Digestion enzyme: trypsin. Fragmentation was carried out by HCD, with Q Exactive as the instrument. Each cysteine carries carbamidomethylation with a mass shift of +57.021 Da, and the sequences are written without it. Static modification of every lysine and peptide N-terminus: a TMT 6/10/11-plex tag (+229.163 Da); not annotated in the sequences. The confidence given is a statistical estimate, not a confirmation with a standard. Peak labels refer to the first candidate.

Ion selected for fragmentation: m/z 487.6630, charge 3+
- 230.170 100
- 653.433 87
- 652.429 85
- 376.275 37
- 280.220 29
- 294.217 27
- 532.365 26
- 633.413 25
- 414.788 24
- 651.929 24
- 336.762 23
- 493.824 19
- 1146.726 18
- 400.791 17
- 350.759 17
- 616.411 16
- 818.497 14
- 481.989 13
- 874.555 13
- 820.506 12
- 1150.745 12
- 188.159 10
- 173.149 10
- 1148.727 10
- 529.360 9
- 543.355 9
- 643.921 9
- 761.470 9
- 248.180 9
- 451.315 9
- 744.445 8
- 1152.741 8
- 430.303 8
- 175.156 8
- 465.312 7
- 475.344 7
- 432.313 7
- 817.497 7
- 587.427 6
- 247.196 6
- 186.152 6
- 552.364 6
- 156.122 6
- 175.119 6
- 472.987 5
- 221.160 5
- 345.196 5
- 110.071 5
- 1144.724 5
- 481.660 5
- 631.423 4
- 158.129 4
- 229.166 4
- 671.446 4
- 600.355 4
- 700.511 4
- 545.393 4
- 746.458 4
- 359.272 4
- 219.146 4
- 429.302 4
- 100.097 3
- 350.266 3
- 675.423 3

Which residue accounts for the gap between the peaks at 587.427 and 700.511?
The separation is 113.084, consistent with leucine or isoleucine (L/I) at residue mass 113.084.

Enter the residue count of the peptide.
The peptide is 7 residues long.

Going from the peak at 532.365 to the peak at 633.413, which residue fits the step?
Observed 101.048, residue mass 101.048, matched to threonine (T).

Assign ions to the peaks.
376.275 [y1]; 475.344 [y2]; 532.365 [y3]; 633.413 [y4]; 761.470 [y5]; 874.555 [y6]; 587.427 [b1]; 294.217 [b1 2+]; 700.511 [b2]; 350.759 [b2 2+]; 414.788 [b3 2+]; 465.312 [b4 2+]; 493.824 [b5 2+]; 543.355 [b6 2+]; 744.445 [y5-NH3]; 481.660 [parent-H2O 3+]; 481.989 [parent-NH3 3+]; 230.170 [whole tag]

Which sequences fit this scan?
KIQTGVK
Confidence: 0.99

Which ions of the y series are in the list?
y1, y2, y3, y4, y5 and y6.

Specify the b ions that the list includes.
b1, b2, b3, b4, b5 and b6.